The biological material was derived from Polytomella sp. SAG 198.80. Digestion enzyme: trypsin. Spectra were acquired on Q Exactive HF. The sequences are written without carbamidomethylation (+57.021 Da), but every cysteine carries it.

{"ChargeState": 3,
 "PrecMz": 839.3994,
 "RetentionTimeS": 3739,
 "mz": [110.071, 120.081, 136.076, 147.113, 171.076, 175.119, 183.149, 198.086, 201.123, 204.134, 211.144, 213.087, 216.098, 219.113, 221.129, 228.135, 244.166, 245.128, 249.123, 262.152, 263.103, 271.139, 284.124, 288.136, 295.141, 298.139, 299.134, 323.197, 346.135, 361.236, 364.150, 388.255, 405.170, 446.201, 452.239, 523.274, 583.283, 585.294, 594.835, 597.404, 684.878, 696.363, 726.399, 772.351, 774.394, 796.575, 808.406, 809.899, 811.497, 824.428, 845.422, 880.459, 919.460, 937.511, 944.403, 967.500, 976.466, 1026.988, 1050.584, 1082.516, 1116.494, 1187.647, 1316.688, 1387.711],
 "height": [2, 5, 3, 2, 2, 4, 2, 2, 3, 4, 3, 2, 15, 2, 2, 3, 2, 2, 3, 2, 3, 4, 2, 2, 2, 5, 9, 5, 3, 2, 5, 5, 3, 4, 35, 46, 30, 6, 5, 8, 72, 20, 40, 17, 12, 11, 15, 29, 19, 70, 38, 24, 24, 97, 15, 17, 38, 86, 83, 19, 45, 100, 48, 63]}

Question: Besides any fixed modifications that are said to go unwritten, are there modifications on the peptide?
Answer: None.

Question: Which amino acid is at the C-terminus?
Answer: R, arginine.

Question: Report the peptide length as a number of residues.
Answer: Length: 22 residues.

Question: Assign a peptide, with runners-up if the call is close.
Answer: TNTFTDFAACAEHLIQLGYTSR
Assignment confidence: confident

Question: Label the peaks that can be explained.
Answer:
ion	m/z
imm(H)	110.071
imm(F)	120.081
imm(Y)	136.076
y(1)	175.119
b(2)-H2O	198.086
b(2)	216.098
int. FA	219.113
int. TF-CO	221.129
y(2)-NH3	245.128
int. TF	249.123
y(2)	262.152
int. DF	263.103
b(3)-H2O	299.134
int. FTD	364.150
b(4)-H2O	446.201
y(5)	583.283
y(6)	696.363
y(13)++	774.394
y(14)++	809.899
y(7)	824.428
y(15)++	845.422
y(8)	937.511
y(17)++	976.466
y(18)++	1026.988
y(9)	1050.584
y(10)	1187.647
y(11)	1316.688
y(12)	1387.711

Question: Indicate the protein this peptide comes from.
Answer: Prolyl endopeptidase (PPAR00522_LOCUS1010, A0A7S0Y9S1, Polytomella parva), residues 397 to 418.